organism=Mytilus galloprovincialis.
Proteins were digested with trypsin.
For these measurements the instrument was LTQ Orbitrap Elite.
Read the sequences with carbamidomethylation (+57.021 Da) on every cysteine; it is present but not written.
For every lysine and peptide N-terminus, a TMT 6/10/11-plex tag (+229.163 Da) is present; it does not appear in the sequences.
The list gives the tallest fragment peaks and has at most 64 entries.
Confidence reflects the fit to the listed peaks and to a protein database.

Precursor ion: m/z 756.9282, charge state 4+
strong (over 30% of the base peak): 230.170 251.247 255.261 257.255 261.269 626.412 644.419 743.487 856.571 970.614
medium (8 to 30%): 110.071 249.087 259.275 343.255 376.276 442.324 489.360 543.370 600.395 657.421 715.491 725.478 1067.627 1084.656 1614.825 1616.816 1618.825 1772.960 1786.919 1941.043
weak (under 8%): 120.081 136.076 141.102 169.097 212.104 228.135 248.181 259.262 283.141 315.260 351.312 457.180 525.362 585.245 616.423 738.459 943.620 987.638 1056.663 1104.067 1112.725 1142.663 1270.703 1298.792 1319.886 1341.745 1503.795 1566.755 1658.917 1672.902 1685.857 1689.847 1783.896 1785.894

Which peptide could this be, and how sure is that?
IVTTVLNNPANCAEWKEHIK, probability 98%

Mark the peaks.
110.071	imm. H
141.102	internal PA-CO
169.097	internal PA
212.104	internal NP
228.135	internal LN
230.170	cleaved tag
283.141	internal NPA
315.260	a1
343.255	b1
376.276	y1
442.324	b2
489.360	y2
525.362	b3-H2O
543.370	b3
616.423	a4
644.419	b4
715.491	a5
725.478	b5-H2O
743.487	b5
856.571	b6
970.614	b7
1056.663	a8
1067.627	b8-NH3
1084.656	b8
1112.725	y5
1298.792	y6
1658.917	y9
1772.960	y10
1941.043	y12

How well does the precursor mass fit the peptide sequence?
m/z (calc) = 756.9282; error = +0.1 ppm.

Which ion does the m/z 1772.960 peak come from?
Ion: y10. m/z: 1772.960. Corresponds to the last 10 residues (NCAEWKEHIK), charge 1+.

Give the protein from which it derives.
aspartate transaminase (MGAL_10B042773, A0A8B6GLQ5), residues 299 to 318.